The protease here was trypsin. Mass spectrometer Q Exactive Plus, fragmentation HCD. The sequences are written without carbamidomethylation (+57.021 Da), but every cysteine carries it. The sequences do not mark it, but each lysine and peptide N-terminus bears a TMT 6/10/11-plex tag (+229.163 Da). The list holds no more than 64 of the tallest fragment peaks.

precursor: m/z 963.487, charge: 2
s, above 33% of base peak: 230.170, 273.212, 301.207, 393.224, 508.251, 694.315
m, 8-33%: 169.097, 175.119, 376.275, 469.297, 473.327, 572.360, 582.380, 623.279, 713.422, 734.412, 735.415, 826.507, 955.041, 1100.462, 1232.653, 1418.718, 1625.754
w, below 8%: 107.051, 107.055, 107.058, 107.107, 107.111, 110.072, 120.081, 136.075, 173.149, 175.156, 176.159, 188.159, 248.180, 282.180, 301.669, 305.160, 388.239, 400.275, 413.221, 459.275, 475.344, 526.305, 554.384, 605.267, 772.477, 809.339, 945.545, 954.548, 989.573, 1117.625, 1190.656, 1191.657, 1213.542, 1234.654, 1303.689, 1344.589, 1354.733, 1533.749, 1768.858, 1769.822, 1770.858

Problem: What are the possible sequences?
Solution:
#1 APALMIYQDAN(+0.98)DAFR | almost certain, 99%

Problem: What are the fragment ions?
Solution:
b1	301.207
y4	508.251
tag ion	230.170
y3	393.224
a1	273.212
y6	694.315
y1	175.119
y14	1625.754
b5	713.422
b4	582.380
b9	1232.653
b6	826.507
b11	1418.718
b3	469.297
y5	623.279
y9	1100.462
int PA	169.097
int PAL	282.180
immonium Y	136.075
int PALM	413.221
immonium F	120.081
y11	1344.589
b12	1533.749
b7	989.573
y10	1213.542
int PALMI	526.305
y5-18	605.267
b8	1117.625
y7	809.339
y2-17	305.160
a4	554.384
b10	1303.689

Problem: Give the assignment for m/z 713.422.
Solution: It is b5 at m/z 713.422: the first 5 residues (APALM), charge 1+.

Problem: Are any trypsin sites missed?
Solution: Missed cleavages: none.

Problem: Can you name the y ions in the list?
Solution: y1, y3, y4, y5, y6, y7, y9, y10, y11 and y14.